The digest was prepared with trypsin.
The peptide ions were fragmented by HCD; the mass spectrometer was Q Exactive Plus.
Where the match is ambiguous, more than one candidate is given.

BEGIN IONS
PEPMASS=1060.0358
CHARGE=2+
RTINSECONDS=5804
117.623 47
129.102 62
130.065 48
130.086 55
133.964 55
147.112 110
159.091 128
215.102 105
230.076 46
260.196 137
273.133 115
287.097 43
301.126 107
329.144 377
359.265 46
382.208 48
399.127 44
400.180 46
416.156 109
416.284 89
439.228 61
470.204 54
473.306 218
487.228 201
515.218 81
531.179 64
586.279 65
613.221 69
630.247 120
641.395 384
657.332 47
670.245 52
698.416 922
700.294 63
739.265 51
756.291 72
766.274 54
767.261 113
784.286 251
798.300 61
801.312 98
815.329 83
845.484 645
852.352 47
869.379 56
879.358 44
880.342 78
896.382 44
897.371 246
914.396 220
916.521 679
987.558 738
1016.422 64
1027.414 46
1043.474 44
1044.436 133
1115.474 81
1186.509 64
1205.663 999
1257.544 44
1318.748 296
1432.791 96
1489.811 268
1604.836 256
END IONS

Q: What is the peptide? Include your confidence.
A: VDNWDGNLFAAAFGPAGGVLK
How sure: 0.99

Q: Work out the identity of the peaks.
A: y13 = 1205.663, y8 = 698.416, y11 = 987.558, y10 = 916.521, y9 = 845.484, y7 = 641.395, b3 = 329.144, y14 = 1318.748, y16 = 1489.811, y17 = 1604.836, b7-NH3 = 784.286, b8-NH3 = 897.371, b8 = 914.396, y5 = 473.306, a4 = 487.228, y2 = 260.196, b9-NH3 = 1044.436, W immonium = 159.091, b5 = 630.247, internal NW-CO = 273.133, y1 = 147.112, internal DNW = 416.156, internal NW = 301.126, b2 = 215.102, b7 = 801.312, y15 = 1432.791, y4 = 416.284, b4 = 515.218, b10-NH3 = 1115.474, b5-NH3 = 613.221, internal DNWD = 531.179, b11-NH3 = 1186.509, y1-H2O = 129.102, y1-NH3 = 130.086, b6-NH3 = 670.245, internal PAGGV = 382.208, y3 = 359.265, internal DN = 230.076, internal DGNL = 400.180, b8-H2O = 896.382, b12-NH3 = 1257.544, internal DGN = 287.097